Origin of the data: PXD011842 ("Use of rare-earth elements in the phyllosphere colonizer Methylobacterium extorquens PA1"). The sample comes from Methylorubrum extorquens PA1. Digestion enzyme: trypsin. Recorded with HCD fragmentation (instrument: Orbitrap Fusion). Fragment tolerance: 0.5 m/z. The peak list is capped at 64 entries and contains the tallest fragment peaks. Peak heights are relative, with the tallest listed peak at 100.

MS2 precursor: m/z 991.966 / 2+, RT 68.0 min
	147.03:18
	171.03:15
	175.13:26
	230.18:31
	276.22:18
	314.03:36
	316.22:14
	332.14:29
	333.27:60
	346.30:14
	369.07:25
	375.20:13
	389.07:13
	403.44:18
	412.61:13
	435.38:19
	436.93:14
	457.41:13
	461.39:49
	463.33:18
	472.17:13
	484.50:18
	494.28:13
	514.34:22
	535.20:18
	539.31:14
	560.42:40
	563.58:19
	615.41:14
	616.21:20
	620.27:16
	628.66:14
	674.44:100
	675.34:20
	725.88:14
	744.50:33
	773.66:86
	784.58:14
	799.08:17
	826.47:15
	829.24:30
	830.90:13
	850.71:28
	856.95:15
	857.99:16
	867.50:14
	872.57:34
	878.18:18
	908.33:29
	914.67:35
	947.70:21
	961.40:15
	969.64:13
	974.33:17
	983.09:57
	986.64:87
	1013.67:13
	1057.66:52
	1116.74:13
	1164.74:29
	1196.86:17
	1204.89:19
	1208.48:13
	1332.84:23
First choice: EDSMSTQFANVVNVQGTR
Conf.: 99%
Chemical formula: C81H131N25O31S
Monoisotopic mass: 1981.9164 Da
Explained intensity: 47%
Protein: DUF3467 domain-containing protein (BK022_03055, A0A1S1P4G4)
Order not fixed by the main ion series: E1-S3, S5-T6, Q7-F8
Labelled peaks:
y6 674.44
y9 986.64
y7 773.66
y3 333.27
p-H2O++ 983.09
y10 1057.66
y4 461.39
y5 560.42
y8 872.57
b8-H2O 908.33
b3 332.14
y1 175.13
y12 1332.84
y6 13C 675.34
y2 276.22
b4 463.33
y15++ 826.47
y3-NH3 316.22